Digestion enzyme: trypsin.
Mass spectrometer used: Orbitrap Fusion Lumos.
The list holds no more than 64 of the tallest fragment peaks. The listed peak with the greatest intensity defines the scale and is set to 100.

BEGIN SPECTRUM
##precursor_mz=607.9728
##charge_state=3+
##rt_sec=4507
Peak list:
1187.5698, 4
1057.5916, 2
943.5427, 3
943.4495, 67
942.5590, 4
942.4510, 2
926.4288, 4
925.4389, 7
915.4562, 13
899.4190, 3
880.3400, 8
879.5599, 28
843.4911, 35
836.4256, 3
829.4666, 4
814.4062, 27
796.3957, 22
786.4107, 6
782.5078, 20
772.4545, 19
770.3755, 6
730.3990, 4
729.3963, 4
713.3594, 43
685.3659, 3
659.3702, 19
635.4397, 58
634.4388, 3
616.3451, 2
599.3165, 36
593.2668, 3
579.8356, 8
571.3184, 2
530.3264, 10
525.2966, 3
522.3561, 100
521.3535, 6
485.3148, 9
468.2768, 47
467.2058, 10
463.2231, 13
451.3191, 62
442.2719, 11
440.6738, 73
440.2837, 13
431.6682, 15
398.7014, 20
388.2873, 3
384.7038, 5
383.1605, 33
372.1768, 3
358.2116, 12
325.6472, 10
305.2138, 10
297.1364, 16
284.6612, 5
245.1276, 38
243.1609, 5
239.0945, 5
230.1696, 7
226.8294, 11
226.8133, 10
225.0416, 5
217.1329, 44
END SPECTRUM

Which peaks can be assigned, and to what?
m/z 530.3264: y4
m/z 659.3702: y5
m/z 772.4545: y6
m/z 843.4911: y7
m/z 942.5590: y8
m/z 1057.5916: y9
m/z 442.2719: b1
m/z 593.2668: b2
m/z 297.1364: b2^2+
m/z 325.6472: b3^2+
m/z 383.1605: b4^2+
m/z 880.3400: b5
m/z 440.6738: b5^2+
m/z 431.6682: b5-H2O^2+
m/z 372.1768: internal LEE
m/z 305.2138: whole tag

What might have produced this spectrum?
{"[+304.2071]-HC[+47.9847]GDDVALEELIR": 0.90}

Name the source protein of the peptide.
Bacterioferritin (bfr, Q6MMV9), residues 109 to 121.